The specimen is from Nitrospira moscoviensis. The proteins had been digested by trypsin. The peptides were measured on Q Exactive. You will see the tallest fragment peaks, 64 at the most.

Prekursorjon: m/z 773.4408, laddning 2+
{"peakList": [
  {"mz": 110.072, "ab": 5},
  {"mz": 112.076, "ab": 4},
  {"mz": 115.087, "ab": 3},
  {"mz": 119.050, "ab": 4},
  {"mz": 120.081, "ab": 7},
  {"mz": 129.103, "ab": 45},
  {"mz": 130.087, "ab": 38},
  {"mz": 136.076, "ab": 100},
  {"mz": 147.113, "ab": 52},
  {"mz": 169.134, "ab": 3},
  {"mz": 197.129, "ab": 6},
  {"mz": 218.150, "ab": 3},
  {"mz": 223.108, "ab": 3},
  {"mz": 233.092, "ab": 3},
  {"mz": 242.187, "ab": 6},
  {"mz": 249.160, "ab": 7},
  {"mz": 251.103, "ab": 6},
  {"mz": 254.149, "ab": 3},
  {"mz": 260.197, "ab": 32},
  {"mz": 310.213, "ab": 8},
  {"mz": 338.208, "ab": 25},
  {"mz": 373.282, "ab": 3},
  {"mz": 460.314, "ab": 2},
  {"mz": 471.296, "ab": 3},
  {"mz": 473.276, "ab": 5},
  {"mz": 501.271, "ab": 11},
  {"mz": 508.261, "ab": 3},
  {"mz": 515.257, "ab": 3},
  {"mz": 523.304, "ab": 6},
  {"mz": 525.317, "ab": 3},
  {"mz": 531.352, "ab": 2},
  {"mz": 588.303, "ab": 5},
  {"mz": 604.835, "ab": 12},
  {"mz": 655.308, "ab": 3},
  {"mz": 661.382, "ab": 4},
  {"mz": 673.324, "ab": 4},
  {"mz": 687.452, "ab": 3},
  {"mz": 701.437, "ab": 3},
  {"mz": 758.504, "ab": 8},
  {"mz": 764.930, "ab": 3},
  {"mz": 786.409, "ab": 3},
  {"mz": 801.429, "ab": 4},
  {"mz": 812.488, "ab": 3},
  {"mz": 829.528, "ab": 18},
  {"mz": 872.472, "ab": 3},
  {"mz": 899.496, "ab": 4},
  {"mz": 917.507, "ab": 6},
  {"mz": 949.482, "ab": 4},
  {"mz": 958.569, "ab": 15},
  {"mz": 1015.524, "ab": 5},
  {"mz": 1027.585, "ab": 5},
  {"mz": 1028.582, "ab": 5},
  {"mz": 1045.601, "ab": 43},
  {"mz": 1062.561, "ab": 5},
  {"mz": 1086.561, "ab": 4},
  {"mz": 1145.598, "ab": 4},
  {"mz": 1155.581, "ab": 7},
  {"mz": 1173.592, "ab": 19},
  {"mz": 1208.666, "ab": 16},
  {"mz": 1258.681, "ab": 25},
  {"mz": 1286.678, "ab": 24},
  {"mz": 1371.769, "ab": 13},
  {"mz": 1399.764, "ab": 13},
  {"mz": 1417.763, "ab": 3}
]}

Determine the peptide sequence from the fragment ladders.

In neutral form, the 2+ precursor at m/z 773.4408 has a mass of 1544.867 Da.

y series, read from the C-terminus, beginning at water plus a proton (19.018):
y1 147.113: +128.095 = K
y2 260.197: +113.084 = L/I
y3 373.282: +113.085 = L/I
y4 460.314: +87.032 = S
y5 531.352: +71.038 = A
y6 687.452: +156.100 = R
y8 829.528: +142.076 = a mass that would fit A + A
y9 958.569: +129.041 = E
y10 1045.601: +87.032 = S
y11 1208.666: +163.065 = Y
Step from the final y ion to the whole peptide (MH+): 337.21 = a gap, not read here

b series from the N-terminal end, starting value H+ (1.007):
b 338.208: +337.201 = a gap, not read here
b 501.271: +163.063 = Y
b 588.303: +87.032 = S
b 1015.524: +427.221 = a gap, not read here
b 1086.561: +71.037 = A
b 1173.592: +87.031 = S
b 1286.678: +113.086 = L/I
b 1399.764: +113.086 = L/I
How far from the last b ion to MH+ minus water? 128.10 = K

Together the steps give [337.201]YSE[142.076]RASLLK, with each open stretch written as its mass. Mass does not tell L from I, so L stands for either.

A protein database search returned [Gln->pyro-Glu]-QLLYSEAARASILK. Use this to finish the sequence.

337.201 = [Gln->pyro-Glu]-QLL (calculated 337.200)
142.076 = AA (calculated 142.074)
Its calculated mass is 1544.856 Da, and the precursor gives 1544.867.

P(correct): 99%
Peaks accounted for: y1 = 147.113; y2 = 260.197; y3 = 373.282; y4 = 460.314; y5 = 531.352; y6 = 687.452; y8 = 829.528; y9 = 958.569; y10 = 1045.601; y10^2+ = 523.304; y11 = 1208.666; y11^2+ = 604.835; y12^2+ = 661.382; b3 = 338.208; b4 = 501.271; b5 = 588.303; b9 = 1015.524; b9^2+ = 508.261; b10 = 1086.561; b11 = 1173.592; b12 = 1286.678; b13 = 1399.764; y1-18 = 129.103; y1-17 = 130.087; y2-18 = 242.187; y10-18 = 1027.585; y10-17 = 1028.582; b11-18 = 1155.581; a2 = 197.129; a3 = 310.213; a4 = 473.276; a11 = 1145.598; a12 = 1258.681; a13 = 1371.769; precursor-17^2+ = 764.930; internal-YS-28 = 223.108; internal-YS-18 = 233.092; internal-YS = 251.103; Imm-Y = 136.076